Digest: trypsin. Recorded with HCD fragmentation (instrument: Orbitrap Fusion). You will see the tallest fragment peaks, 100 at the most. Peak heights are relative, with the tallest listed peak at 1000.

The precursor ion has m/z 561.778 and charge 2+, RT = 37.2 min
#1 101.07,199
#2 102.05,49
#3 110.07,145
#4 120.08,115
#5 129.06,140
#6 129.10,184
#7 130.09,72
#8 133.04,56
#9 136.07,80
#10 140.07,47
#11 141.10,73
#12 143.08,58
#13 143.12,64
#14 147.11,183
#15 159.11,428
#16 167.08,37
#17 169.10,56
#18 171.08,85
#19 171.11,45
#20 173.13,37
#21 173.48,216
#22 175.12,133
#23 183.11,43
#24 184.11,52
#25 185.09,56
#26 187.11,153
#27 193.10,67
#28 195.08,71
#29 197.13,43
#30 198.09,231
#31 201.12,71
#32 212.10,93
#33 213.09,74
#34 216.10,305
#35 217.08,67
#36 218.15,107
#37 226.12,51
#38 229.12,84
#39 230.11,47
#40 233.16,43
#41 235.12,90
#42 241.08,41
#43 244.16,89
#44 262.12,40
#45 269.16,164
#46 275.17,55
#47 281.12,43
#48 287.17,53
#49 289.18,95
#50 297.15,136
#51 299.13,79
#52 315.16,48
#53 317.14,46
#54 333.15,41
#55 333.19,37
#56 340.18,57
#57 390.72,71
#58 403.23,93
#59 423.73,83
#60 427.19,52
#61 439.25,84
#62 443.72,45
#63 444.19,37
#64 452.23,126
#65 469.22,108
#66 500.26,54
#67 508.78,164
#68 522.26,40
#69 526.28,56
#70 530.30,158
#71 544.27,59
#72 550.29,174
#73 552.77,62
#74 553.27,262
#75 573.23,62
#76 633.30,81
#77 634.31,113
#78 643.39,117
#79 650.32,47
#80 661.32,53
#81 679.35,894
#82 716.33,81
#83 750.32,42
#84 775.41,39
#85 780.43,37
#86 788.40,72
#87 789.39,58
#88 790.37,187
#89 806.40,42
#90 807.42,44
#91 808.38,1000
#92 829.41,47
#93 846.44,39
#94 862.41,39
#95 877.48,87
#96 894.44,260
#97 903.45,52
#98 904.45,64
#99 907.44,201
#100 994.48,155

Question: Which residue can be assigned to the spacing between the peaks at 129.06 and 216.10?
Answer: The gap equals 87.04 and corresponds to serine (S), which has a residue mass of 87.03.

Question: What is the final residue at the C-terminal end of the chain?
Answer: Lysine, written K.

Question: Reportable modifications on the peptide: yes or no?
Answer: No modification to report.

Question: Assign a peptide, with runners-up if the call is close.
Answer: GASVEEFNAAK
Conf.: 90%

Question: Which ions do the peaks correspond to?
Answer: 808.38 = y(7) | 159.11 = internal SV-CO | 216.10 = b(3) | 198.09 = b(3)-H2O | 907.44 = y(8) | 101.07 = a(2) | 790.37 = y(7)-H2O | 129.10 = y(1)-H2O | 147.11 = y(1) | 550.29 = y(5) | 994.48 = y(9) | 187.11 = internal SV | 129.06 = b(2) | 297.15 = b(4)-H2O | 120.08 = F immonium | 218.15 = y(2) | 289.18 = y(3) | 403.23 = y(4) | 229.12 = internal VE | 130.09 = y(1)-NH3 | 201.12 = y(2)-NH3 | 552.77 = precursor-H2O(2+) | 143.08 = internal AA | 169.10 = internal SV-H2O | 661.32 = y(6)-H2O | 287.17 = a(4) | 102.05 = E immonium | 315.16 = b(4) | 333.15 = internal FNA | 262.12 = internal FN

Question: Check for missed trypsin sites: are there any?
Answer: Zero.

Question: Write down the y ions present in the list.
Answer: y1, y2, y3, y4, y5, y7, y8 and y9.

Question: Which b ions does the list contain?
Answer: b2, b3 and b4.